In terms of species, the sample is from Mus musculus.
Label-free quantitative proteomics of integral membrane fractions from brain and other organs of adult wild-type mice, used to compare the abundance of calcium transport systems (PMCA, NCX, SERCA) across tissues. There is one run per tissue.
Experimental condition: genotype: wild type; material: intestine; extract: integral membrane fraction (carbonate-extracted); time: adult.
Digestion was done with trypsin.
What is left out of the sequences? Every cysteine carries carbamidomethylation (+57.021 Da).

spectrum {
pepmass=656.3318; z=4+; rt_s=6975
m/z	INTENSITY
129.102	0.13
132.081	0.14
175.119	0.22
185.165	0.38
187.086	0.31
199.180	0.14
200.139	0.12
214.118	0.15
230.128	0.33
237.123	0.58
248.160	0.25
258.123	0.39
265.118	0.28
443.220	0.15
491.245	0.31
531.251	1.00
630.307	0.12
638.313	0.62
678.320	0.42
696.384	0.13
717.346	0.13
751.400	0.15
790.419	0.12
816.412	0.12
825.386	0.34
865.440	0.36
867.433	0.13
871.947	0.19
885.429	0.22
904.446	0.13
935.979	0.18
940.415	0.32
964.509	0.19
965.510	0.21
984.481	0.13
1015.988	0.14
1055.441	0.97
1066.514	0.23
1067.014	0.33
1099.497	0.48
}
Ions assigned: 175.12 [y1], 237.12 [a2], 265.12 [b2], 696.38 [y5], 790.42 [y13 2+], 871.95 [y14 2+], 935.98 [y15 2+], 1015.99 [y16 2+], 1066.51 [y17 2+], 1067.01 [y17 2+ isotope]
Putative peptide: TYIITCQYDVLRDDGLMYVKR
Reliability: 0.90
Also possible: none close
PTMs: only the fixed ones; Elemental formula: C116H184N30O35S2; Monoisotopic mass: 2621.2982 Da; Error: -0.0 ppm; Bond coverage: 8 of 20; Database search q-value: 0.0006; Protein: Arylacetamide deacetylase (Aadac, Q99PG0); Residues: 334-354; Taxon: Mus musculus; Precursor neutral mass: 2621.298 Da
Another precursor seems to contribute: DATKDVSVSVVNIFGADTK (3+, m/z 656.01): 248.16 [y2], 491.25 [y5], 630.31 [b6], 638.31 [y6], 751.40 [y7], 816.41 [b8], 865.44 [y8], 964.51 [y9]